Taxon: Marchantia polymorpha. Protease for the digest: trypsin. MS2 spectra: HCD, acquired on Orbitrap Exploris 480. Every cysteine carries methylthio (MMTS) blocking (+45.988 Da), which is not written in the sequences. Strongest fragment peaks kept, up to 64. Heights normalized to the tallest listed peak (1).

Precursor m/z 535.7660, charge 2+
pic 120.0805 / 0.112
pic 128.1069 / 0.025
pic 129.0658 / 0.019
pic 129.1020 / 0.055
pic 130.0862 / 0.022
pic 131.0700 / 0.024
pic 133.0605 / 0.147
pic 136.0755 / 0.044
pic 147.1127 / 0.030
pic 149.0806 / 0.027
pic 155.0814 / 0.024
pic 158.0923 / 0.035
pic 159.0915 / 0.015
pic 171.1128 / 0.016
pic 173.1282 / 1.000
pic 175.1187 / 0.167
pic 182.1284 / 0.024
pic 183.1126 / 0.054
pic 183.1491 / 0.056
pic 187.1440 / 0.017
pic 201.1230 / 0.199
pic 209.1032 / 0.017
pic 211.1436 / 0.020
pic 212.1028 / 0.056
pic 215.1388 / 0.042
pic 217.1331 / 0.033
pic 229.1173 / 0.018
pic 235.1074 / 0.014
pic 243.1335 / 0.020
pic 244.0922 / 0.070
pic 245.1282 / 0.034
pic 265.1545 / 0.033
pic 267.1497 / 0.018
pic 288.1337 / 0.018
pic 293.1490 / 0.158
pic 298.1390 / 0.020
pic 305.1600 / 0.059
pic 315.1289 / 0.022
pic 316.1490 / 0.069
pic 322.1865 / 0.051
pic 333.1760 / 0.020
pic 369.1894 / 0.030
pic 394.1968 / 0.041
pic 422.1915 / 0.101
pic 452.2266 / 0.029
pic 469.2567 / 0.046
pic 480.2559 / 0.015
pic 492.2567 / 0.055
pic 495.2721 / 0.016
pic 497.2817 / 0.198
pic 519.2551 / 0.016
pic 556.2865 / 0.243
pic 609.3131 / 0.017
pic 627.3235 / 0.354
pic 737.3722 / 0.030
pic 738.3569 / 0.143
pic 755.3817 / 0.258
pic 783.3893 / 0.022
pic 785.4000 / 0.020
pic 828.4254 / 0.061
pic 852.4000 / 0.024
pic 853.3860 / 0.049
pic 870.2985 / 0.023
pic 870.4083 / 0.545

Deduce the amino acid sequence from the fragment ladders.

Precursor neutral mass is 1069.517 Da (m/z 535.7660, charge state 2+).

Beginning at water plus a proton (19.018), read the y ions from the C-terminus:
y1 175.1187: +156.1009 = R
y2 322.1865: +147.0678 = F
y3 469.2567: +147.0702 = F
y4 556.2865: +87.0298 = S
y5 627.3235: +71.0370 = A
y6 755.3817: +128.0582 = Q
y7 870.4083: +115.0266 = D
What remains between the final y ion and the whole peptide (MH+)? 200.12 = a gap that could be L/I + S, or T + V

In the b series, reading runs from the N-terminus and begins at a proton (1.007):
b2 201.1230: +200.1157 = a gap that could be L/I + S, or T + V
b3 316.1490: +115.0260 = D

Sequence with mass gaps: (200.1157 Da)DQASFFR.

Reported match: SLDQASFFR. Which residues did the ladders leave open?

SL accounts for the 200.1157 gap (calc. 200.116).
Its calculated mass is 1069.519 Da, and the precursor gives 1069.517.

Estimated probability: 99%
Peak annotations:
120.0805,immonium F
158.0923,y1-NH3
173.1282,a2
175.1187,y1
183.1126,b2-H2O
201.1230,b2
229.1173,int LD
235.1074,int SF
244.0922,int DQ
298.1390,b3-H2O
305.1600,y2-NH3
315.1289,int DQA
316.1490,b3
322.1865,y2
369.1894,y6-H2O++
452.2266,y3-NH3
469.2567,y3
556.2865,y4
609.3131,y5-H2O
627.3235,y5
737.3722,y6-H2O
738.3569,y6-NH3
755.3817,y6
852.4000,y7-H2O
853.3860,y7-NH3
870.4083,y7